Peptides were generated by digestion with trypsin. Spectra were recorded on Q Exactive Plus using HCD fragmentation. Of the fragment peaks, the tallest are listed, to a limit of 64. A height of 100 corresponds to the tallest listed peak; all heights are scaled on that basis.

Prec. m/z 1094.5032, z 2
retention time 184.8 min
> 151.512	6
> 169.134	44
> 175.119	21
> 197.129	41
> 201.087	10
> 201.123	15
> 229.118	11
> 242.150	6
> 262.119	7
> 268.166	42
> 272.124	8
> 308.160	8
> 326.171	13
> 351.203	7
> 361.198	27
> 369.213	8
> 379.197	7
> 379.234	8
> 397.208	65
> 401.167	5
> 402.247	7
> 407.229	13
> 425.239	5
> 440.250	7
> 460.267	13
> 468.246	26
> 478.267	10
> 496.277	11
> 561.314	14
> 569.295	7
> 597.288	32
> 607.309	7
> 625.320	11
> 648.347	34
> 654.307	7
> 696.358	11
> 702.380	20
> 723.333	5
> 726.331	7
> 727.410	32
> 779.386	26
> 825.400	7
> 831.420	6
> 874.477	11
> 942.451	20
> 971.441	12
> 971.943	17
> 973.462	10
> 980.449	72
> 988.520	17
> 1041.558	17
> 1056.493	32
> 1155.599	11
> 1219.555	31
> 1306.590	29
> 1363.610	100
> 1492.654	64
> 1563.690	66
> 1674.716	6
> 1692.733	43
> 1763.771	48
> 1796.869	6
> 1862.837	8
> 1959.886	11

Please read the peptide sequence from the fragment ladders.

The precursor sits at m/z 1094.5032 with charge 2+, so the neutral mass is 2186.992 Da.

y series, read from the C-terminus, beginning at water plus a proton (19.018):
y1 175.119: +156.101 = R
y2 361.198: +186.079 = W
y3 460.267: +99.069 = V
y4 561.314: +101.047 = T
y5 648.347: +87.033 = S
y6 779.386: +131.039 = M
y7 942.451: +163.065 = Y
y8 1056.493: +114.042 = N
y9 1219.555: +163.062 = Y
y10 1306.590: +87.035 = S
y11 1363.610: +57.020 = G
y12 1492.654: +129.044 = E
y13 1563.690: +71.036 = A
y14 1692.733: +129.043 = E
y15 1763.771: +71.038 = A
y16 1862.837: +99.066 = V
y17 1959.886: +97.049 = P
Spacing between the final y ion and MH+: 228.11 = tentatively D + L/I, or E + V, or M + P, order unknown

b series | from N-terminus | start H+ (1.007):
b2 229.118: +228.111 = tentatively D + L/I, or E + V, or M + P, order unknown
b3 326.171: +97.053 = P
b4 425.239: +99.068 = V
b5 496.277: +71.038 = A
b6 625.320: +129.043 = E
b7 696.358: +71.038 = A
b8 825.400: +129.042 = E

Putting the steps together: <228.111>PVAEAEGSYNYMSTVWR. This is not a full sequence.

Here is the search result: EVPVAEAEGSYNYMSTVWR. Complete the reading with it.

228.111: EV, 228.111 by calculation
Calculated mass 2186.994 Da; observed 2186.992 Da.

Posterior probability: 99%
Peaks accounted for: 175.119 [y1], 361.198 [y2], 460.267 [y3], 561.314 [y4], 648.347 [y5], 779.386 [y6], 942.451 [y7], 1056.493 [y8], 1219.555 [y9], 1306.590 [y10], 1363.610 [y11], 1492.654 [y12], 1563.690 [y13], 1692.733 [y14], 1763.771 [y15], 1862.837 [y16], 1959.886 [y17], 980.449 [y17^2], 229.118 [b2], 326.171 [b3], 425.239 [b4], 496.277 [b5], 625.320 [b6], 696.358 [b7], 825.400 [b8], 1674.716 [y14-H2O], 971.441 [y17-H2O^2], 971.943 [y17-NH3^2], 308.160 [b3-H2O], 407.229 [b4-H2O], 478.267 [b5-H2O], 607.309 [b6-H2O], 201.123 [a2], 169.134 [internal VP-CO], 197.129 [internal VP], 201.087 [internal AE], 268.166 [internal PVA], 272.124 [internal AEA], 397.208 [internal PVAE], 401.167 [internal AEAE], 468.246 [internal PVAEA], 597.288 [internal PVAEAE]